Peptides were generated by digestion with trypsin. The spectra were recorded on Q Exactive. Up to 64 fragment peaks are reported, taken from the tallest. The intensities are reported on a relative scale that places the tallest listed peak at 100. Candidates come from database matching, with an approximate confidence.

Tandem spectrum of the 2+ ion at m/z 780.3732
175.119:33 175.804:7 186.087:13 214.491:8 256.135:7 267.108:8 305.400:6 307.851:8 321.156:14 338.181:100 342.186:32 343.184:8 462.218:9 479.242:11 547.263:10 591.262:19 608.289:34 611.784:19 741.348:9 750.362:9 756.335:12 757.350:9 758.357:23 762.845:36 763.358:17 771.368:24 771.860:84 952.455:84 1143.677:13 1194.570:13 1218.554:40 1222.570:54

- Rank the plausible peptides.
  #1 GQRHEPVTMGEYR, probability 99%

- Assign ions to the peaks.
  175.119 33 y1+
175.804 7 ?
186.087 13 b2+
214.491 8 ?
256.135 7 ?
267.108 8 int. HE
305.400 6 ?
307.851 8 ?
321.156 14 y2-NH3+
338.181 100 y2+
342.186 32 b3+
343.184 8 ?
462.218 9 b4-NH3+
479.242 11 b4+
547.263 10 b10++
591.262 19 b5-NH3+
608.289 34 b5+
611.784 19 b11++
741.348 9 ?
750.362 9 ?
756.335 12 y6+
757.350 9 ?
758.357 23 ?
762.845 36 ?
763.358 17 ?
771.368 24 p-H2O++
771.860 84 p-NH3++
952.455 84 y8+
1143.677 13 ?
1194.570 13 a11+
1218.554 40 y10+
1222.570 54 b11+

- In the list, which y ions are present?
  y1, y2, y6, y8 and y10.

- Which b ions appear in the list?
  b2, b3, b4, b5, b10 and b11.

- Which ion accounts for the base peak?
  m/z 338.181 is labelled y2+, which refers to the last 2 residues (YR), charge 1+.

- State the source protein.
  Large ribosomal subunit protein mL43 (C4B63_129g46, A0A2V2V6W7, Trypanosoma cruzi), residues 207 to 219; number of other genes with the same peptide: 2.